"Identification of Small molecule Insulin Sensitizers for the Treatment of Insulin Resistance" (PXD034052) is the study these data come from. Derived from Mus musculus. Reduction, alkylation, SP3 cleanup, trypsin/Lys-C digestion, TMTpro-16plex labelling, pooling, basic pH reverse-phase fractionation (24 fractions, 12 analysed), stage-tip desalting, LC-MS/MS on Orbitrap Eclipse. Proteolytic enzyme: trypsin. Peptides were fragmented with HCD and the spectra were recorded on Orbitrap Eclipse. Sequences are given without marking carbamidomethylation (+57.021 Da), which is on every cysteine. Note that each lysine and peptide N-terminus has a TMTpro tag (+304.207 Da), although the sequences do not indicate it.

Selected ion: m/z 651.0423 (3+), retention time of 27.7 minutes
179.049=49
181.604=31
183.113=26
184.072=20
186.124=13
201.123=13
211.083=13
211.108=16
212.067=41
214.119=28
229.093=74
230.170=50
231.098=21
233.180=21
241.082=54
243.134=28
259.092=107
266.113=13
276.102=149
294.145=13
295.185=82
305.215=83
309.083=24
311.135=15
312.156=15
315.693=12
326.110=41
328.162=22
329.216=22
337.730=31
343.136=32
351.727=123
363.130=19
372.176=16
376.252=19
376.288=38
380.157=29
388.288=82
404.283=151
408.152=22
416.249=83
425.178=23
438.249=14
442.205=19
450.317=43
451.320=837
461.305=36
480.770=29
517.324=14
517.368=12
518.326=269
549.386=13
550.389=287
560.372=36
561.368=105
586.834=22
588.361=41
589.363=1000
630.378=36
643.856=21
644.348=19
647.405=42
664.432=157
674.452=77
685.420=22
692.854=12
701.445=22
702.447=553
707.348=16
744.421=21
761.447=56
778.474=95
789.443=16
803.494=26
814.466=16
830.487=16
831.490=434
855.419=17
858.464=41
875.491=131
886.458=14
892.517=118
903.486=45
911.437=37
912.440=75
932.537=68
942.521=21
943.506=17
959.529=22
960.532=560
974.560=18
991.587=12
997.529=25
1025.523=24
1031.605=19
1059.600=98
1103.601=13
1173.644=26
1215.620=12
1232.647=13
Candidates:
1. VNAIEEVNNNVK (secure)
Modifications: only the fixed ones
Molecular formula: C72[13C]14H145N19[15N]4O27
Explained intensity: 76%
Backbone bonds with an ion: 11 of 11
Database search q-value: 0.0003
Protein: ADP-ribosylation factor-binding protein GGA1 (Gga1, Q8R0H9)
Measured neutral mass: 1950.105 Da
Order not shown by the fragments: none
Assignments: 186.124 [int. VN-28] | 214.119 [int. VN] | 229.093 [int. NN] | 231.098 [int. EE-28] | 241.082 [int. EE-18] | 243.134 [int. IE] | 259.092 [int. EE] | 305.215 [tag ion] | 328.162 [int. VNN] | 343.136 [int. NNN] | 372.176 [int. IEE] | 376.288 [a1] | 404.283 [b1] | 438.249 [y5-17^2] | 442.205 [int. VNNN] | 451.320 [y1] | 518.326 [b2] | 550.389 [y2] | 561.368 [a3] | 589.363 [b3] | 647.405 [y3-17] | 664.432 [y3] | 674.452 [a4] | 685.420 [b4-17] | 702.447 [b4] | 761.447 [y4-17] | 778.474 [y4] | 803.494 [a5] | 814.466 [b5-17] | 831.490 [b5] | 875.491 [y5-17] | 892.517 [y5] | 932.537 [a6] | 942.521 [b6-18] | 943.506 [b6-17] | 960.532 [b6] | 974.560 [y6-17] | 991.587 [y6] | 1031.605 [a7] | 1059.600 [b7] | 1103.601 [y7-17] | 1173.644 [b8] | 1232.647 [y8-17]